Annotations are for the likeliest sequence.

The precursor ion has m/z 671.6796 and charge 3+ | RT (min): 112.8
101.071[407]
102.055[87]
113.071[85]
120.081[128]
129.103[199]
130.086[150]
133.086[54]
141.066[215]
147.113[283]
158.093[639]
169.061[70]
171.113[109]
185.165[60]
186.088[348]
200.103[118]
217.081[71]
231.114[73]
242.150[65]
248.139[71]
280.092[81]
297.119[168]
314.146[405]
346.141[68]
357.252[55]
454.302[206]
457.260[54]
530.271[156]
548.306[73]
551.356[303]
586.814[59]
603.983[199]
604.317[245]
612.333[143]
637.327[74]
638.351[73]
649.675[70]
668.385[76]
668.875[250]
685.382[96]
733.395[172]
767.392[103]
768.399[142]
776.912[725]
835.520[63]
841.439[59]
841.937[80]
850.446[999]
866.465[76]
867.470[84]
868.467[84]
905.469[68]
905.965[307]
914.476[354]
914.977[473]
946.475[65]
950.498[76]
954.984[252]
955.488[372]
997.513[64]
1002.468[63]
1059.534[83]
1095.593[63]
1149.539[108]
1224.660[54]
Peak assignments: Q immonium at 101.071 | E immonium at 102.055 | F immonium at 120.081 | y1-H2O at 129.103 | y1-NH3 at 130.086 | y1 at 147.113 | a2 at 158.093 | b2-NH3 at 169.061 | b2 at 186.088 | int AQ at 200.103 | int SE at 217.081 | int IQ at 242.150 | b3-NH3 at 297.119 | b3 at 314.146 | y3 at 357.252 | y4 at 454.302 | y9(2+) at 548.306 | y5 at 551.356 | y10(2+) at 612.333 | y11(2+) at 668.875 | y12(2+) at 733.395 | y13-NH3(2+) at 768.399 | y13(2+) at 776.912 | y7 at 835.520 | y14-H2O(2+) at 841.439 | y14-NH3(2+) at 841.937 | y14(2+) at 850.446 | y15-H2O(2+) at 905.469 | y15-NH3(2+) at 905.965 | y15(2+) at 914.476 | y15(2+) iso1 at 914.977 | y9 at 1095.593
Leading candidate: NAQFSEIQMERQPPPLK (0.99)
Formula: C88H141N25O27S
Theoretical neutral mass: 2012.0149 Da
Error: +1.0 ppm
Intensity explained: 69%
Bonds covered: 12 of 16
Protein: Thiol S-methyltransferase TMT1B (TMT1B, Q6UX53)
Position in protein: 214-230
Organism: Homo sapiens
Neutral mass: 2012.017 Da
Order taken from the database: N1-A2, M9-E10, R11-Q12, P15-L16

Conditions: The sample was sourced from Homo sapiens. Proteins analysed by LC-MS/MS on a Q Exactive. Conditions of this sample: method: Q Exactive, LC-MS/MS. Fragmentation by HCD.